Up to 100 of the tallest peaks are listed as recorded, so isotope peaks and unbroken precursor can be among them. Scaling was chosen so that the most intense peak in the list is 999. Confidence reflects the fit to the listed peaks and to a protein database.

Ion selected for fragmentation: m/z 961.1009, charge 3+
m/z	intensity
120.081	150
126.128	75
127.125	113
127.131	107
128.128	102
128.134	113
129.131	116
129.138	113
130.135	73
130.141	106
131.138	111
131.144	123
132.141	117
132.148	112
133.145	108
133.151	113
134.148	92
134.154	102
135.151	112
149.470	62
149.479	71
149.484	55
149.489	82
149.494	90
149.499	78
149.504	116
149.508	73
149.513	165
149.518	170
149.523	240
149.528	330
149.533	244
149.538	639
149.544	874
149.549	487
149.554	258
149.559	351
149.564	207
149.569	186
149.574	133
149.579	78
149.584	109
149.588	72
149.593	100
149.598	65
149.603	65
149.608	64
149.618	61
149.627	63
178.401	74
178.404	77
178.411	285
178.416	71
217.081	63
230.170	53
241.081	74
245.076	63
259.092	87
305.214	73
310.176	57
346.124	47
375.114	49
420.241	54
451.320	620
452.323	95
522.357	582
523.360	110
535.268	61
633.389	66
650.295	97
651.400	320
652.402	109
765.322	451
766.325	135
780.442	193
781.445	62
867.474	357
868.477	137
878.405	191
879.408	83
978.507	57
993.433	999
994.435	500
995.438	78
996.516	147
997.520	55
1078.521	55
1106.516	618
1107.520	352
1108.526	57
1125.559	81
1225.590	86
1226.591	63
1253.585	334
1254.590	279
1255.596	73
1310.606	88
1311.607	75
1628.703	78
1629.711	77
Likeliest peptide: (tmtpro)-DDDDIDLFGSDDEEESEEAK(tmtpro), 99%
Elemental formula: C107[13C]14H183N23[15N]4O53
Mass error: +0.1 ppm
Share of listed intensity explained: 63%
Backbone bonds with an ion: 16 of 19
Measured neutral mass: 2880.281 Da
Stretches of unproven order: S10-E13
Ion assignments: 120.081 [imm. F] | 126.128 [reporter ion] | 127.125 [reporter ion] | 127.131 [reporter ion] | 128.128 [reporter ion] | 128.134 [reporter ion] | 129.131 [reporter ion] | 129.138 [reporter ion] | 130.135 [reporter ion] | 130.141 [reporter ion] | 131.138 [reporter ion] | 131.144 [reporter ion] | 132.141 [reporter ion] | 132.148 [reporter ion] | 133.145 [reporter ion] | 133.151 [reporter ion] | 134.148 [reporter ion] | 134.154 [reporter ion] | 135.151 [reporter ion] | 217.081 [ES internal] | 241.081 [EE-H2O internal] | 245.076 [DE internal] | 259.092 [EE internal] | 305.214 [cleaved tag] | 346.124 [EES internal] | 375.114 [GSDD internal] | 420.241 [b1+] | 451.320 [y1+] | 452.323 [y1+ M+1] | 522.357 [y2+] | 523.360 [y2+ M+1] | 535.268 [b2+] | 633.389 [y3-H2O+] | 650.295 [b3+] | 651.400 [y3+] | 652.402 [y3+ M+1] | 765.322 [b4+] | 766.325 [b4+ M+1] | 780.442 [y4+] | 781.445 [y4+ M+1] | 867.474 [y5+] | 868.477 [y5+ M+1] | 878.405 [b5+] | 879.408 [b5+ M+1] | 978.507 [y6-H2O+] | 993.433 [b6+] | 994.435 [b6+ M+1] | 995.438 [b6+ M+2] | 996.516 [y6+] | 997.520 [y6+ M+1] | 1078.521 [a7+] | 1106.516 [b7+] | 1107.520 [b7+ M+1] | 1108.526 [b7+ M+2] | 1125.559 [y7+] | 1225.590 [a8+] | 1226.591 [a8+ M+1] | 1253.585 [b8+] | 1254.590 [b8+ M+1] | 1255.596 [b8+ M+2] | 1310.606 [b9+] | 1311.607 [b9+ M+1] | 1628.703 [y12+] | 1629.711 [y12+ M+1]

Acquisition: The origin of the sample is Homo sapiens. Digestion enzyme: trypsin. Run on Orbitrap Fusion Lumos, fragmented with HCD.